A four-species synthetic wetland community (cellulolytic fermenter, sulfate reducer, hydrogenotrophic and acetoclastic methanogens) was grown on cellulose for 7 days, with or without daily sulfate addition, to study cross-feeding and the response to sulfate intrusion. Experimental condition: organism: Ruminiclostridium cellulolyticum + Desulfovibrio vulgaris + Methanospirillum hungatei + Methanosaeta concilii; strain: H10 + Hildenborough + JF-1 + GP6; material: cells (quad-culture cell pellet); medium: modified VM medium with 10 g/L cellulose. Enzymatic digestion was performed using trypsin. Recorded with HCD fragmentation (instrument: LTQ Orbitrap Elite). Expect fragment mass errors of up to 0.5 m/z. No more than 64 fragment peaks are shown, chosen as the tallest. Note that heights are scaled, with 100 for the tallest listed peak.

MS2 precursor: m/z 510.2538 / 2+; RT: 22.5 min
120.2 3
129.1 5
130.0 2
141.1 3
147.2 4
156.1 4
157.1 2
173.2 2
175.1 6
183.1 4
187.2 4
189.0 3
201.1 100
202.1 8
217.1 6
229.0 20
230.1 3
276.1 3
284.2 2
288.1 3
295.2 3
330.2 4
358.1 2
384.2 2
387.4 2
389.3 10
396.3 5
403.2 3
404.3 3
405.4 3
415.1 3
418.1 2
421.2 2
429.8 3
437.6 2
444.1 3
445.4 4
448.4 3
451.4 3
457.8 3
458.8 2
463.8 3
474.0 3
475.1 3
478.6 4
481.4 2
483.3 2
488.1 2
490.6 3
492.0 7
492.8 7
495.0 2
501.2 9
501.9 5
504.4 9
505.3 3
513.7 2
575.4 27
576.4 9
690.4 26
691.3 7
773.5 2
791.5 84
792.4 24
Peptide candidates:
- DITDADLTR (confidence 99%)
Modified residues: none | Calculated mass: 1018.4931 Da | Mass error: -0.1 ppm | Cleavages seen: 7 of 8 | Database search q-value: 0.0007 | Protein: SLH domain-containing protein (Ccel_3398, B8I1Q1) | Organism: Ruminiclostridium cellulolyticum | Observed mass: 1018.493 Da | Termini: one end was not made by the enzyme
Annotation: y1 = 175.1, a2 = 201.1, b2 = 229.0, y2 = 276.1, b3 = 330.2, y3 = 389.3, p-H2O++ = 501.2, y4 = 504.4, y4 iso1 = 505.3, y5 = 575.4, y5 iso1 = 576.4, y6 = 690.4, y6 iso1 = 691.3, y7 = 791.5, y7 iso1 = 792.4